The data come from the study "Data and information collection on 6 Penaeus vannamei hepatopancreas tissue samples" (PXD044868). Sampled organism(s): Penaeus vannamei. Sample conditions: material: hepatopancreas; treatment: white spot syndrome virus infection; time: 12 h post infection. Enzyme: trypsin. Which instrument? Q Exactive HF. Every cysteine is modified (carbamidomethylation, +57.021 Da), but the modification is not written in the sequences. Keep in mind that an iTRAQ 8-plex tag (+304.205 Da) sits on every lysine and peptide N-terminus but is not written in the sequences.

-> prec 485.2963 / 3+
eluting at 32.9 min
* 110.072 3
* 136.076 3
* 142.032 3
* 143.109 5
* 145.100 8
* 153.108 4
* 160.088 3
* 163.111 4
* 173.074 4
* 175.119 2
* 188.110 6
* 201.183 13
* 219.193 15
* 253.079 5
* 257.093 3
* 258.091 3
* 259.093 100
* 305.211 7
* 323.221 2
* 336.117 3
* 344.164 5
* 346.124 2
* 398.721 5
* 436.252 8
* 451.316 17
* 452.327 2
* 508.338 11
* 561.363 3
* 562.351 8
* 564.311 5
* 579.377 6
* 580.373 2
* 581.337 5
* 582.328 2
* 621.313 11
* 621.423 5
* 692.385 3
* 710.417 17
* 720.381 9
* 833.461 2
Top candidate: SDNVLLGK
Probability: 98%
Formula: C50[13C]14H112N16[15N]2O19; Mass error: -6.2 ppm; Bond coverage: 5 of 7; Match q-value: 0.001
Fragment ions: y1 at 451.316, y2 at 508.338, b3 at 621.313, b4 at 720.381, whole tag at 305.211, y3 at 621.423, a4 at 692.385, b5 at 833.461